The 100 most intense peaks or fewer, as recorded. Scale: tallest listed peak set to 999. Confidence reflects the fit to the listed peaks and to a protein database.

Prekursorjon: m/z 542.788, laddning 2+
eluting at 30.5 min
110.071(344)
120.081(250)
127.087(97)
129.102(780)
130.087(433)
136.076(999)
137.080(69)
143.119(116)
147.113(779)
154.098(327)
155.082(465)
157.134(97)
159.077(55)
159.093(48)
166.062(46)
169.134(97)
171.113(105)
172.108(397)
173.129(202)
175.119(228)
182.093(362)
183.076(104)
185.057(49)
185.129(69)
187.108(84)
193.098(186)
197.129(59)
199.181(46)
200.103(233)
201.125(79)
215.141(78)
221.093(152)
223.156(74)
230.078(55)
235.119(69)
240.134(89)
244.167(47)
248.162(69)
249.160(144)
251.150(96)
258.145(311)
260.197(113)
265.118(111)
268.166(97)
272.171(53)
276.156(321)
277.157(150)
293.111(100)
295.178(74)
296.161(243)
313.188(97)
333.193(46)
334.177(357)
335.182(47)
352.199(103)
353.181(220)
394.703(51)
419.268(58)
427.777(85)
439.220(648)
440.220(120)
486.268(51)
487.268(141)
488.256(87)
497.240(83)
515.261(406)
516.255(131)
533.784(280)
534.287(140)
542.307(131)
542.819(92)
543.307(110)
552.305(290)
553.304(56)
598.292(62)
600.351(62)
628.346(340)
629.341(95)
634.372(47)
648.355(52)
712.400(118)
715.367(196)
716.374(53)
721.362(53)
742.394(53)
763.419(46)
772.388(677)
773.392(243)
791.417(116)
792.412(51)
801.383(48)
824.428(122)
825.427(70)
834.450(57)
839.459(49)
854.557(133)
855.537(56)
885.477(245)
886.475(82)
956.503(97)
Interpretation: QALGYIYEK, probability 99%
Elemental formula: C51H77N11O15 | Calculated monoisotopic mass: 1083.5601 Da | Bond coverage: 8 of 8 | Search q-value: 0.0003 | Neutral mass: 1083.561 Da | Stretches of unproven order: none
Fragment assignments: 147.113 = y1; 276.156 = y2; 439.220 = y3; 552.305 = y4; 715.367 = y5; 772.388 = y6; 885.477 = y7; 956.503 = y8; 200.103 = b2; 313.188 = b3; 129.102 = y1-H2O; 130.087 = y1-NH3; 258.145 = y2-H2O; 182.093 = b2-H2O; 183.076 = b2-NH3; 295.178 = b3-H2O; 296.161 = b3-NH3; 352.199 = b4-H2O; 353.181 = b4-NH3; 515.261 = b5-H2O; 628.346 = b6-H2O; 791.417 = b7-H2O; 172.108 = a2; 533.784 = parent-H2O^2; 143.119 = int LG-CO; 157.134 = int AL-CO; 171.113 = int LG; 185.129 = int AL; 193.098 = int GY-CO; 221.093 = int GY; 249.160 = int YI-CO; 265.118 = int YE-CO; 277.157 = int YI; 293.111 = int YE; 334.177 = int LGY; 440.220 = int YIY; 497.240 = int GYIY; 136.076 = imm. Y; 137.080 = imm. Y iso1; 335.182 = int LGY iso1; 534.287 = parent-H2O^2 iso1; 553.304 = y4 iso1; 716.374 = y5 iso1; 773.392 = y6 iso1; 886.475 = y7 iso1

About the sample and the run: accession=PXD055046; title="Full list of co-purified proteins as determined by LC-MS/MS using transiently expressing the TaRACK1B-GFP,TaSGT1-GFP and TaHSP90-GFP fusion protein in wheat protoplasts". Derived from Triticum aestivum. The proteins were cleaved with trypsin. Fragmentation was carried out by HCD.